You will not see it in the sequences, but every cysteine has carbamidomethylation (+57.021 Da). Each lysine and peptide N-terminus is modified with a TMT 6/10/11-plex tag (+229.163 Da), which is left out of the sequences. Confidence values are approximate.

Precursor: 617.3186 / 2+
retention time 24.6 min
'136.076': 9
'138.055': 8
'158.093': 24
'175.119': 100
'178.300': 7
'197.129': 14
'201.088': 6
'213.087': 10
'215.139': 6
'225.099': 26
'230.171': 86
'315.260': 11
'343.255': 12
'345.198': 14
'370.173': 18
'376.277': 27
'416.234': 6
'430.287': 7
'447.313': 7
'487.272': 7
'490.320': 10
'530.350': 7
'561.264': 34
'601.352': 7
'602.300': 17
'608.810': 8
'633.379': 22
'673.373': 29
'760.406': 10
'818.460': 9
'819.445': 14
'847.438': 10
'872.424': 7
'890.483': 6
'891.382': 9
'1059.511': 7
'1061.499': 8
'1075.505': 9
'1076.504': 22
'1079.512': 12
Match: LSQDSSPDR
P(correct): 0.99
Other candidates: none found
Modified residues: only the fixed ones; Elemental formula: C47[13C]4H85N14[15N]O20; Precursor error: +2.2 ppm; Explained intensity: 58%; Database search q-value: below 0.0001; Protein: Rho guanine nucleotide exchange factor 10 (Arhgef10, Q8C033); Precursor neutral mass: 1232.623 Da
Assignments: 158.093 y1-NH3, 175.119 y1, 213.087 int PD, 230.171 cleaved tag, 315.260 a1, 343.255 b1, 370.173 y3-NH3, 430.287 b2, 530.350 a3, 561.264 y5, 608.810 prec-NH3++, 673.373 b4, 760.406 b5, 847.438 b6, 891.382 y8, 1059.511 b8
Further peaks fit a co-eluting peptide: DAADGEAK, 2+, precursor 617.84. Ions: 376.277 y1, 416.234 b2, 447.313 y2, 487.272 b3, 602.300 b4, 633.379 y4, 819.445 y6, 890.483 y7

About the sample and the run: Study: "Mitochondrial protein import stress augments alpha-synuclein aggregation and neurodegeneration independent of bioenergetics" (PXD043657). The material is from Mus musculus. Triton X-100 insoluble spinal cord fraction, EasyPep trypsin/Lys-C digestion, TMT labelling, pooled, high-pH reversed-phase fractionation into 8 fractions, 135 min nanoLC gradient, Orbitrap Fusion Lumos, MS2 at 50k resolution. The sample: material: spinal cord, Triton X-100 insoluble fraction; extract: 0.5% Triton X-100 insoluble fraction. Enzyme: trypsin. Instrument used: Orbitrap Fusion Lumos.